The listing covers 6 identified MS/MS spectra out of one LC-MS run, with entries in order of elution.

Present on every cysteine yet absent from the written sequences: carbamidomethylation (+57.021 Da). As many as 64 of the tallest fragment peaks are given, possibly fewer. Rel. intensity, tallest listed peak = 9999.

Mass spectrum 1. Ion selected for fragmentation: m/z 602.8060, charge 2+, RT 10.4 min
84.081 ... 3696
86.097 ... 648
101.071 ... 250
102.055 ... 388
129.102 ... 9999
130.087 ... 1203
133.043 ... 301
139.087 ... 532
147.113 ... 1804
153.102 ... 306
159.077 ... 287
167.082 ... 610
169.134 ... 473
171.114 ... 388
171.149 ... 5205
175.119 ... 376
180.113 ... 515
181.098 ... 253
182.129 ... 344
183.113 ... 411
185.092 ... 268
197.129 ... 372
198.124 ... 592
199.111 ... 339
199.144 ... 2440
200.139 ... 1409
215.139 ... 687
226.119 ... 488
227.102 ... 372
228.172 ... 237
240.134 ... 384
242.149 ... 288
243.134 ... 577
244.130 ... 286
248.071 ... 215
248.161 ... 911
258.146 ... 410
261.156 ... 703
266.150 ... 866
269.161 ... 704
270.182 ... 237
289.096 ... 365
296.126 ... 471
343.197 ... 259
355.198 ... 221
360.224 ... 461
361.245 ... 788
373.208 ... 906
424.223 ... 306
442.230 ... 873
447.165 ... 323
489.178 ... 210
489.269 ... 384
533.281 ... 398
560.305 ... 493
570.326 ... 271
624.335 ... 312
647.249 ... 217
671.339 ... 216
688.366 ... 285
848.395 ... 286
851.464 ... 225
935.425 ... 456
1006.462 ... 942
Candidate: VVASCQAEVNK - very strong, 99%
Labelled peaks:
y1-18: 129.10
a2: 171.15
imm. K-17: 84.08
b2: 199.14
y1: 147.11
y1-17: 130.09
y9: 1006.46
y2: 261.16
y5: 560.31
y3: 360.22
y8: 935.43
internal-VAS: 258.15
imm. E: 102.06
y4: 489.27
internal-VAS-18: 240.13
internal-ASCQ: 447.17
imm. C(cam): 133.04
y7: 848.40
y2-17: 244.13
y6: 688.37
y3-17: 343.20
imm. Q: 101.07
b3: 270.18
y6-17: 671.34
internal-CQAE: 489.18

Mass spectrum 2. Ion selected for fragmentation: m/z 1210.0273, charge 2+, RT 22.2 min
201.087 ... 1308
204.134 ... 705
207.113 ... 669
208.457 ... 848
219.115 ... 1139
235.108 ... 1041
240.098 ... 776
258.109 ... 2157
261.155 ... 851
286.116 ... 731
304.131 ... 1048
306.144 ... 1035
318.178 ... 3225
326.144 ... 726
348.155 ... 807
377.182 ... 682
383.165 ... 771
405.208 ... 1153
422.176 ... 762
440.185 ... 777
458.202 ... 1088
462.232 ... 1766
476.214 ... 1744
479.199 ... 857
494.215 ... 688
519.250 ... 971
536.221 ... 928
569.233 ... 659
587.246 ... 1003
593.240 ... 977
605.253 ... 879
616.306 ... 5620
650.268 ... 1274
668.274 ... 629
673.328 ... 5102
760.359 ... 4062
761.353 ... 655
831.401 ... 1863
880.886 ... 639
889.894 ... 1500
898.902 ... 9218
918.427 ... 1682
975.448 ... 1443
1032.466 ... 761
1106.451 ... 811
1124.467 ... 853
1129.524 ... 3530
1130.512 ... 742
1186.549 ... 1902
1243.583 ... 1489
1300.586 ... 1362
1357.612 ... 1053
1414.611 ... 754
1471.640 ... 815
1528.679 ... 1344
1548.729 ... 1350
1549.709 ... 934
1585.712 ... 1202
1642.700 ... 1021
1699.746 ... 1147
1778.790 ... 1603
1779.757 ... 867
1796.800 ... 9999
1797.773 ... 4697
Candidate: TSSFAEPGGGGGGGGGGPGGSASGPGGSGGGK - very strong, 99%
Labelled peaks:
y26: 1796.80
y26(2+): 898.90
y8: 616.31
y9: 673.33
y10: 760.36
y15: 1129.52
y4: 318.18
b3-18: 258.11
y16: 1186.55
y11: 831.40
y6: 462.23
b5-18: 476.21
y12: 918.43
y26-18: 1778.79
y26-18(2+): 889.89
y17: 1243.58
y13: 975.45
y18: 1300.59
y22: 1528.68
internal-AE: 201.09
y23: 1585.71
y5: 405.21
y25: 1699.75
internal-FA: 219.12
y19: 1357.61
internal-SF: 235.11
internal-SFA: 306.14
y24: 1642.70
y7: 519.25
b6-18: 605.25
y26-17: 1779.76
y3: 261.16
y21: 1471.64
internal-FAE: 348.16
internal-PGGGGG: 383.17
y14: 1032.47
y20: 1414.61
internal-PGGGG: 326.14
y2: 204.13
internal-SF-28: 207.11

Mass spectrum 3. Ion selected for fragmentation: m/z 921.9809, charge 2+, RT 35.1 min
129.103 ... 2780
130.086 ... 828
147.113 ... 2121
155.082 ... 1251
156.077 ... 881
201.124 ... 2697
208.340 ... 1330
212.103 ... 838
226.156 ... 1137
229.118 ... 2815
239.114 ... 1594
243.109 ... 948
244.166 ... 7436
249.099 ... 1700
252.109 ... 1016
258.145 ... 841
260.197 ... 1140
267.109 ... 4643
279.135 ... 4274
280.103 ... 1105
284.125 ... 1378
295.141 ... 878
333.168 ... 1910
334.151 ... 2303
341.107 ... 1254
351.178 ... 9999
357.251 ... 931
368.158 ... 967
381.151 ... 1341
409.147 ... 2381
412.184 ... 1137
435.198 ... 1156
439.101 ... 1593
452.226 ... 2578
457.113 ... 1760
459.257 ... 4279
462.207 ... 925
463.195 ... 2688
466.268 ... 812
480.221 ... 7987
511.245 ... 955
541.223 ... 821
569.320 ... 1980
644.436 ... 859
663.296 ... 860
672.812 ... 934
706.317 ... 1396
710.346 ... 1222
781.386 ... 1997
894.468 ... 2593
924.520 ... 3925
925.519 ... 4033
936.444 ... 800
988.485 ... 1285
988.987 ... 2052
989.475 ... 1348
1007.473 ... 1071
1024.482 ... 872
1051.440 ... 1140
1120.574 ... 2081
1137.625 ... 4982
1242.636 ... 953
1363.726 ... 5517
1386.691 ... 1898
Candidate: VNHEPEPPSSAAAGAALPK - strong, 90%
Labelled peaks:
b3: 351.18
b4: 480.22
y2: 244.17
y15: 1363.73
y13: 1137.63
internal-HE: 267.11
y11-18: 925.52
y1-18: 129.10
b4-17: 463.20
a4: 452.23
b3-17: 334.15
y1: 147.11
y13(2+): 569.32
b3-18: 333.17
internal-HE-18: 249.10
internal-HE-28: 239.11
b6: 706.32
internal-NHE: 381.15
y2-18: 226.16
internal-NH: 252.11
b14(2+): 672.81
y3: 357.25
b4-18: 462.21
y1-17: 130.09

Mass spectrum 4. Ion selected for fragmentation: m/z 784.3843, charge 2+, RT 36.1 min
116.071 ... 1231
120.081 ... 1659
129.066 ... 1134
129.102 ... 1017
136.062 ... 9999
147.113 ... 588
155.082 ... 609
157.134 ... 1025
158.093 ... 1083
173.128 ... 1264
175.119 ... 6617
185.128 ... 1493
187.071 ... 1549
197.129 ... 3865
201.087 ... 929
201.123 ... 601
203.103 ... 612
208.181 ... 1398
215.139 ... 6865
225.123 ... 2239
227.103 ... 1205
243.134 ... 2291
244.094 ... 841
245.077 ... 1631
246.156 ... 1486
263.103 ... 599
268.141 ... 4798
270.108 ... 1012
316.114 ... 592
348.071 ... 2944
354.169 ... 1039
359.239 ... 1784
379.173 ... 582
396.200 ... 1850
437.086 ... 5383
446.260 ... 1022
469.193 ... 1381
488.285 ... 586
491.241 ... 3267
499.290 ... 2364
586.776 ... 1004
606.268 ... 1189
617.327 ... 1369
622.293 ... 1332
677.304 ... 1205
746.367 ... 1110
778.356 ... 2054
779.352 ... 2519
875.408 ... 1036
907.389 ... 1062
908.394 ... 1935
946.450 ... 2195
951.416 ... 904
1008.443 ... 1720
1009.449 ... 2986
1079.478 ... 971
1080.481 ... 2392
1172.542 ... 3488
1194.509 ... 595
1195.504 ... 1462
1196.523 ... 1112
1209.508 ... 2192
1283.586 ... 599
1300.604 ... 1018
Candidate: (-17.03)-QRQPEAEEEELAR - strong, 90%
Labelled peaks:
y1: 175.12
b2: 268.14
y10: 1172.54
y8: 946.45
b10: 1209.51
b3: 396.20
y3: 359.24
y2: 246.16
y5: 617.33
b5: 622.29
y6: 746.37
y1-17: 158.09
y7: 875.41
y11: 1300.60
y10(2+): 586.78
b8: 951.42
y11-17: 1283.59
y4: 488.29
b3-17: 379.17
Probably co-isolated: ELEDATETADAMNR/2 at m/z 783.34, with b2 243.13, y4 491.24, y5 606.27, y6 677.30, y7 778.36, y8 907.39, y9 1008.44, y10 1079.48, y11 1194.51

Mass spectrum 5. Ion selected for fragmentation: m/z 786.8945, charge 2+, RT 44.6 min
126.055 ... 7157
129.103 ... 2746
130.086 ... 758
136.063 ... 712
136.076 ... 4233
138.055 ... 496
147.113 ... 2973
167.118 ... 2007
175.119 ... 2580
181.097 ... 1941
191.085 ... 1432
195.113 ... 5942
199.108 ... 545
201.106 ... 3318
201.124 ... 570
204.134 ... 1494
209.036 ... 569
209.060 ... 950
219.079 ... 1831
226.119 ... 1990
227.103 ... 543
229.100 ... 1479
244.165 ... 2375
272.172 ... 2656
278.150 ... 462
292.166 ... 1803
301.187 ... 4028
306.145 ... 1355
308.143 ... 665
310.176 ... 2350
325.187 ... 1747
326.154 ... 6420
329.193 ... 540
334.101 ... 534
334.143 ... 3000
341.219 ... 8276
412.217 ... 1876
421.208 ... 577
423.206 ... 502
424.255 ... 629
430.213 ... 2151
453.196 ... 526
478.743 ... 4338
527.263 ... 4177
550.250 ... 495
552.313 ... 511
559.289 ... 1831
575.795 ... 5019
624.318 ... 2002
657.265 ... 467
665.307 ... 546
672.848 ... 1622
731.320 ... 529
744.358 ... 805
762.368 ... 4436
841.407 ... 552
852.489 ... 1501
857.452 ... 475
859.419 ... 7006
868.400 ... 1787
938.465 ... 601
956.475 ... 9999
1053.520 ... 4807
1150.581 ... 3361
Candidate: MPPPPPPPPPEEYK - very strong, 99%
Labelled peaks:
y8: 956.48
y7: 859.42
b3: 326.15
internal-PP: 195.11
y10(2+): 575.80
y9: 1053.52
y6: 762.37
y8(2+): 478.74
imm. Y: 136.08
y9(2+): 527.26
y10: 1150.58
a2: 201.11
y1: 147.11
y1-18: 129.10
y2: 310.18
y7(2+): 430.21
internal-PP-28: 167.12
y11(2+): 624.32
y2-18: 292.17
y12(2+): 672.85
b2: 229.10
y6-18: 744.36
y1-17: 130.09
b3-18: 308.14
y8-18: 938.47
y3-18: 421.21
y7-18: 841.41
y5: 665.31
internal-PE-28: 199.11
internal-PE: 227.10
internal-PPEE: 453.20
b4: 423.21
y4-18: 550.25

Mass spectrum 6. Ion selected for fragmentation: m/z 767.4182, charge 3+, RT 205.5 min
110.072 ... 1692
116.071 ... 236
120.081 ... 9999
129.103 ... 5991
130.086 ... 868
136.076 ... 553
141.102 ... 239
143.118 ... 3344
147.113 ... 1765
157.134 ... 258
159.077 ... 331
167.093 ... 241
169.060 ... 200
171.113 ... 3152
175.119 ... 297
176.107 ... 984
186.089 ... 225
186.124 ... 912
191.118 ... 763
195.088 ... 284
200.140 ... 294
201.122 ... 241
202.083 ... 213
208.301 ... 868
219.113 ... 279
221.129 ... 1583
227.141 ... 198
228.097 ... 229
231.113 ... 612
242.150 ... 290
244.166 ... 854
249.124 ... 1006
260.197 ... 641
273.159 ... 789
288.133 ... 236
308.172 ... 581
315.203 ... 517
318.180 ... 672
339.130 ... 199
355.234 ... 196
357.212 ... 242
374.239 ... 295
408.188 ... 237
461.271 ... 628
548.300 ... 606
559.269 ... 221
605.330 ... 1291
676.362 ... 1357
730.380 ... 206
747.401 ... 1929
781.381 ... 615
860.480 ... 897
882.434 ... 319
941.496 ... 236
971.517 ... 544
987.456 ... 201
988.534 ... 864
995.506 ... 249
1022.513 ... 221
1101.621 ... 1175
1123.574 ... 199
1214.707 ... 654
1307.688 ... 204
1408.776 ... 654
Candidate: VAFTGSTEVGHLIQIAAGSSNLK - very strong, 99%
Labelled peaks:
imm. F: 120.08
y1-18: 129.10
a2: 143.12
b2: 171.11
y8: 747.40
y1: 147.11
imm. H: 110.07
internal-FT-28: 221.13
y7: 676.36
y6: 605.33
y11: 1101.62
internal-FT: 249.12
y9: 860.48
y1-17: 130.09
y10: 988.53
internal-AF-28: 191.12
b3: 318.18
y14: 1408.78
y12: 1214.71
y2: 260.20
y4: 461.27
internal-FT-18: 231.11
y5: 548.30
internal-GHL: 308.17
y10-17: 971.52
internal-TG: 159.08
y3: 374.24
internal-IQ: 242.15
internal-GH: 195.09
internal-AF: 219.11
y3-17: 357.21
internal-GH-28: 167.09
y19(2+): 941.50
internal-SN: 202.08
y8-17: 730.38
internal-LIQ: 355.23

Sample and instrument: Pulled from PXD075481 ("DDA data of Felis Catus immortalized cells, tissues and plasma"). Sample from Felis catus. Conditions of this sample: material: brain tissue; health: healthy. Proteolytic enzyme: trypsin. How were the spectra acquired? On Q Exactive HF, using HCD.